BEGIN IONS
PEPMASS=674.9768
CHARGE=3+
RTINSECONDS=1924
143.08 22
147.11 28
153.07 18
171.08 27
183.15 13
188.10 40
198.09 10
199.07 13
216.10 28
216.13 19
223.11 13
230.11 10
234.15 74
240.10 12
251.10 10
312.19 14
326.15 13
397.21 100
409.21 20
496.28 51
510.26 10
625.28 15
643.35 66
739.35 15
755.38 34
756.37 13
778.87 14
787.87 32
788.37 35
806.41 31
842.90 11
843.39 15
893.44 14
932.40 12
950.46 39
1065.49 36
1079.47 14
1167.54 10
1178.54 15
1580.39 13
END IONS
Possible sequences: none found

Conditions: In terms of species, the sample is from Homo sapiens. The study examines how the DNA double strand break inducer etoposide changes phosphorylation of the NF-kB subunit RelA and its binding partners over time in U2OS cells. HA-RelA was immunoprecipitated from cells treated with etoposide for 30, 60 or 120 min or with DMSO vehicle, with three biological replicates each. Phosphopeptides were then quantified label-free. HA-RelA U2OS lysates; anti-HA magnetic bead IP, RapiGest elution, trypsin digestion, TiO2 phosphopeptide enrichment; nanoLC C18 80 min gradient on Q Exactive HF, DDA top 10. Experimental condition: strain: U2OS; material: cells; genotype: stable HA-RelA expression; treatment: etoposide; dose: 50 µM; time: 30 min; medium: DMEM with 10% FBS; extract: anti-HA RelA immunoprecipitation, TiO2 phosphopeptide enrichment. Digestion: trypsin. Recorded with HCD fragmentation (instrument: Q Exactive HF).